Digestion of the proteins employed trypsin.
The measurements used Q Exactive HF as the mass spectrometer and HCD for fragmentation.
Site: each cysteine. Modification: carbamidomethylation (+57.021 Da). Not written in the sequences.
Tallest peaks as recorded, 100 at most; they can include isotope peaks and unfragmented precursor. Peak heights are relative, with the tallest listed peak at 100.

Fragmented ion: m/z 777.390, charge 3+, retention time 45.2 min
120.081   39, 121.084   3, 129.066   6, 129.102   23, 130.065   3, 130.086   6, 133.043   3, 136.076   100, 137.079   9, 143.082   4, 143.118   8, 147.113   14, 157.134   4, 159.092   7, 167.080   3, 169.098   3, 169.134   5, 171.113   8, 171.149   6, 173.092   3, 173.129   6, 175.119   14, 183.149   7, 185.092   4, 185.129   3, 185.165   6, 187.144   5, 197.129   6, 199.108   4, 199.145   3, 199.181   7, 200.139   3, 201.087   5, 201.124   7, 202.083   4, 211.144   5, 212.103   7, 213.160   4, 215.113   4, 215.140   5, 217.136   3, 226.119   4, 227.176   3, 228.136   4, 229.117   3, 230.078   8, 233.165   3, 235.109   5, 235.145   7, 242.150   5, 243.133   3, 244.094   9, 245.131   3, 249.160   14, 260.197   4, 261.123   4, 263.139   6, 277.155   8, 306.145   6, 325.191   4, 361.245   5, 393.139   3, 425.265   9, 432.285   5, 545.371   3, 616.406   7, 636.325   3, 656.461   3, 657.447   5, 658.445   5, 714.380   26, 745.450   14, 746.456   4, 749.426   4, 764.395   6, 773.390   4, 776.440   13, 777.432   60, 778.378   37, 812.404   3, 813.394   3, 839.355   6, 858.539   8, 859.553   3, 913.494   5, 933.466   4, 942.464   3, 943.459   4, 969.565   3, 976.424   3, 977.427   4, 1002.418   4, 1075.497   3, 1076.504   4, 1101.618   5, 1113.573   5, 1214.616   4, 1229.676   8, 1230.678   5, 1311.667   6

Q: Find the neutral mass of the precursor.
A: (m/z − 1.00728) × 3 = 2329.148 Da.

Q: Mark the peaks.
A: 147.11 is y1 +K, 260.20 is y2 +I, 361.25 is y3 +T, 432.29 is y4 +A, 545.37 is y5 +L, 616.41 is y6 +A, 745.45 is y7 +E, 858.54 is y8 +L, 1101.62 is y10 +DQ, 1229.68 is y12 +GA, 143.08 is b2 +AA, 306.15 is b3 +Y, 839.36 is b8, 1002.42 is b9 +Y, 129.10 is y1-H2O, 130.09 is y1-NH3, 969.57 is y9-NH3, 228.14 is internal VGA, 244.09 is internal GAD, 120.08 is imm(F), 136.08 is imm(Y), 121.08 is imm(F) isotope, 137.08 is imm(Y) isotope, 746.46 is y7 isotope, 1230.68 is y12 isotope

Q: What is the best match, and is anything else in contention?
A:
1. AAYAEEGFYVGADQLEALATIK (0.99)

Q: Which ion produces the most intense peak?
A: That peak, m/z 136.076, is imm(Y): the immonium ion of tyrosine.